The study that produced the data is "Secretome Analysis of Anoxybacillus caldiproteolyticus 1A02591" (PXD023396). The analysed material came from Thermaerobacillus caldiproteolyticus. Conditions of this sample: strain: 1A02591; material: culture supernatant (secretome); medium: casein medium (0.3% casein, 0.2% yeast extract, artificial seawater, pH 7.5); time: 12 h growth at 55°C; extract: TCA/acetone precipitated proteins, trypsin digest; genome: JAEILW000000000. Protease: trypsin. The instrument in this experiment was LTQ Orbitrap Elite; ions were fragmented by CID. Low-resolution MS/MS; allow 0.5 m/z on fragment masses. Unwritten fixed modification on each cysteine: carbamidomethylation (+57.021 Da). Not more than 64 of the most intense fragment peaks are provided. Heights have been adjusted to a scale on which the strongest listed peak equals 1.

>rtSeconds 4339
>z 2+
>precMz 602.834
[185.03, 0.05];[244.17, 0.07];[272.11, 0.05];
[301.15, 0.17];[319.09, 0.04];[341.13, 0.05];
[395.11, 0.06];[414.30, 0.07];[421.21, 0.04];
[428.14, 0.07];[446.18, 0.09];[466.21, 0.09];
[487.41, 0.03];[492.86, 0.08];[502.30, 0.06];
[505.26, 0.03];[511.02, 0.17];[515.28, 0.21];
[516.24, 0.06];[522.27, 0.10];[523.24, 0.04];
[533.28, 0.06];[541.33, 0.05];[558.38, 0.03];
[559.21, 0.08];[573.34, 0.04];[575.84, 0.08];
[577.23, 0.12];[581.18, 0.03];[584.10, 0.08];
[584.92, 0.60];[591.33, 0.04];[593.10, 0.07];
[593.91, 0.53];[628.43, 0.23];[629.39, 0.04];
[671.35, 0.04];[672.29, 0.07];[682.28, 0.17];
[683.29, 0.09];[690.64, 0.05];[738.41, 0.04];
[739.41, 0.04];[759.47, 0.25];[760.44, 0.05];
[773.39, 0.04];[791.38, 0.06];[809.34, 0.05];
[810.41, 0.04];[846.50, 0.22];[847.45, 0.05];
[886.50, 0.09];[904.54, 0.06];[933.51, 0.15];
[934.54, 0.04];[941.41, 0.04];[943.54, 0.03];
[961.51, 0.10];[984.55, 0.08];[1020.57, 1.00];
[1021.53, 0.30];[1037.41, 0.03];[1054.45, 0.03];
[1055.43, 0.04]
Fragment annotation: 301.15 y3 +GPK, 414.30 y4 +I, 515.28 y5 +T, 628.43 y6 +I, 759.47 y7 +M, 846.50 y8 +S, 933.51 y9 +S, 1020.57 y10 +S, 511.02 y10(2+), 185.03 b2 +AI, 272.11 b3 +S, 446.18 b5 +SS, 577.23 b6 +M, 791.38 b8 +IT, 904.54 b9 +I, 961.51 b10 +G, 341.13 b4-H2O, 428.14 b5-H2O, 559.21 b6-H2O, 672.29 b7-H2O, 773.39 b8-H2O, 886.50 b9-H2O, 943.54 b10-H2O, 593.91 p-H2O(2+), 516.24 y5 isotope, 629.39 y6 isotope, 760.44 y7 isotope, 847.45 y8 isotope, 934.54 y9 isotope, 1021.53 y10 isotope
Leading candidate: AISSSMITIGPK
Est. probability: 99%
Alternatives: nothing close
Modifications: none; Formula: C52H93N13O17S; Bond coverage: 9 of 11; Source protein: Uncharacterized protein YpuA (DUF1002 family) (HNR31_000063, A0A7W0BYD4); Precursor neutral mass: 1203.653 Da; Residues the ladder does not order: A1-I2, P11-K12